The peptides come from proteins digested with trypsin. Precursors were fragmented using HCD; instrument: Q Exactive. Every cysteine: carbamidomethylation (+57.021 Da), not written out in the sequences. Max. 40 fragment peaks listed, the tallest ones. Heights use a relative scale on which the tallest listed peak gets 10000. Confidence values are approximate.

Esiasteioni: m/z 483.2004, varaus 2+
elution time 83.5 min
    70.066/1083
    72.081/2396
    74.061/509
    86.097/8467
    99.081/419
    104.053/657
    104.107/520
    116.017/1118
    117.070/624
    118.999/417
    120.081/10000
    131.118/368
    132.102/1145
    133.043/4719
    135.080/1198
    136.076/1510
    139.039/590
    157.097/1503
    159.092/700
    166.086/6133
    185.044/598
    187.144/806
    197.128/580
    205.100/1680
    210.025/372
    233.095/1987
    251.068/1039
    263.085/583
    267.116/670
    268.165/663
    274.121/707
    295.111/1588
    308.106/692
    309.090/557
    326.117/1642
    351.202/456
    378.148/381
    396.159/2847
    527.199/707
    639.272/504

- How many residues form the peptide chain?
  The peptide is 7 residues long.

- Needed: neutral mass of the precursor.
  964.386 Da, the result of (m/z minus 1.00728) times 2.

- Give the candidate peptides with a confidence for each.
  TMYMLCF
Reliability: 0.95

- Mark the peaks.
  74.061 → a1
86.097 → Imm-L/I
104.053 → Imm-M
120.081 → Imm-F
133.043 → Imm-C(cam)
136.076 → Imm-Y
166.086 → y1
205.100 → a2
233.095 → b2
267.116 → internal MY-CO
274.121 → internal LC
295.111 → internal MY
308.106 → y2-H2O
326.117 → y2
378.148 → b3-H2O
396.159 → b3
527.199 → b4